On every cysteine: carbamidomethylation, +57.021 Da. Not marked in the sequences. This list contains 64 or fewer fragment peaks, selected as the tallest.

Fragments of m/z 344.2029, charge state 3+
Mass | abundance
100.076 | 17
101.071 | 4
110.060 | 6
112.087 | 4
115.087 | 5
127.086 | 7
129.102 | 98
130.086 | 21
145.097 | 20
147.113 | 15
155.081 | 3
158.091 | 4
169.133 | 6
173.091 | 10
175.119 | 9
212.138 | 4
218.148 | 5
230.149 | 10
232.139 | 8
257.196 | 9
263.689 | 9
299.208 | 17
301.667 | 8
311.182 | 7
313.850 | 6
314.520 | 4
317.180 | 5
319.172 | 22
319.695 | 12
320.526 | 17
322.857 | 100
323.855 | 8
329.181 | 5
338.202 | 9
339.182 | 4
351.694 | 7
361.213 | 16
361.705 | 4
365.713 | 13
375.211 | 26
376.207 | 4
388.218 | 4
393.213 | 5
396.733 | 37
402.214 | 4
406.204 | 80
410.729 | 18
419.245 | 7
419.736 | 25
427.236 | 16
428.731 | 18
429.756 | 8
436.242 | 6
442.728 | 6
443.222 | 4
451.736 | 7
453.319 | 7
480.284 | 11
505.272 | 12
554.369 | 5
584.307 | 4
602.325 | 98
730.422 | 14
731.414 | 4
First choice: ATKKPVSSGR
Probability: 99%
Calculated monoisotopic mass: 1029.5931 Da
Mass error: -6.0 ppm
Backbone bonds with an ion: 9 of 9
Protein: Centrosomal protein of 78 kDa (CEP78, Q5JTW2)
Location: 359-368
Neutral mass: 1029.587 Da
Peak assignments: [(602.33, "y6"), (406.20, "y4"), (319.17, "y3"), (145.10, "a2"), (320.53, "y9³⁺"), (730.42, "y7"), (365.71, "y7²⁺"), (505.27, "y5"), (480.28, "y9²⁺"), (173.09, "b2"), (175.12, "y1"), (338.20, "p-H2O³⁺"), (429.76, "y8²⁺"), (232.14, "y2"), (301.67, "y6²⁺"), (453.32, "KKPV internal"), (112.09, "imm(R-NH3)"), (158.09, "y1-NH3"), (155.08, "b2-H2O")]

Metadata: The sample was taken from Homo sapiens. Tandem mass spectra were obtained by HCD.